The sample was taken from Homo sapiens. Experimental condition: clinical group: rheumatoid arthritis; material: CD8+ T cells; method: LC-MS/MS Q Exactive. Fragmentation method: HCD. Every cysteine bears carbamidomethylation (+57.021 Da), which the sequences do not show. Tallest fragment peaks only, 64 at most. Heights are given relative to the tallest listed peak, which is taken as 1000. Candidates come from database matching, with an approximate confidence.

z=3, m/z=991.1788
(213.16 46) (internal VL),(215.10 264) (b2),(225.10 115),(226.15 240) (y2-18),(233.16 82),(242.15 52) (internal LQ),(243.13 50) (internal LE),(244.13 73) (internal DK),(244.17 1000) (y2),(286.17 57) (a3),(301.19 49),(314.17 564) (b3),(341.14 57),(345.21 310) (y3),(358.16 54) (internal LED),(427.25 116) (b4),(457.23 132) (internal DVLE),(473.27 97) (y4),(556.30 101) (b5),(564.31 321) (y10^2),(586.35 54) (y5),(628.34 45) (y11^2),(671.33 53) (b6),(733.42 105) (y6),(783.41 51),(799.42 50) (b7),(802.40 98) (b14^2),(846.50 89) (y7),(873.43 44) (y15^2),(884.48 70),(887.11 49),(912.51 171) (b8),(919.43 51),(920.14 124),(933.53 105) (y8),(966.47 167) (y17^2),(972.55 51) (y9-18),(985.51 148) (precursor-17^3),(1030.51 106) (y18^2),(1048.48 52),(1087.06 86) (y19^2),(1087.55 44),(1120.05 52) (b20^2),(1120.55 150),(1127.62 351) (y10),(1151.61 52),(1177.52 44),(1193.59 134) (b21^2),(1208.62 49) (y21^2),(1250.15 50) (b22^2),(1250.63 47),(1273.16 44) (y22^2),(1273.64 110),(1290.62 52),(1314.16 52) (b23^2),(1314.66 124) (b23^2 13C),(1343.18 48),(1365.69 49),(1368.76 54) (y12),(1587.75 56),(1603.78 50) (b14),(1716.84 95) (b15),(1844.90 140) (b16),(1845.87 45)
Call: VDVLEDKLKGEMMDLQHGSLFLQTPK (99%)
Mods: none; Chemical formula: C131H215N33O41S2; Theoretical neutral mass: 2970.5195 Da; Explained intensity: 81%; Cleavages seen: 19 of 25; Organism: Homo sapiens; Precursor neutral mass: 2970.515 Da; Residues the ladder does not order: V1-D2, G10-E11, M12-D14, H17-G18, P25-K26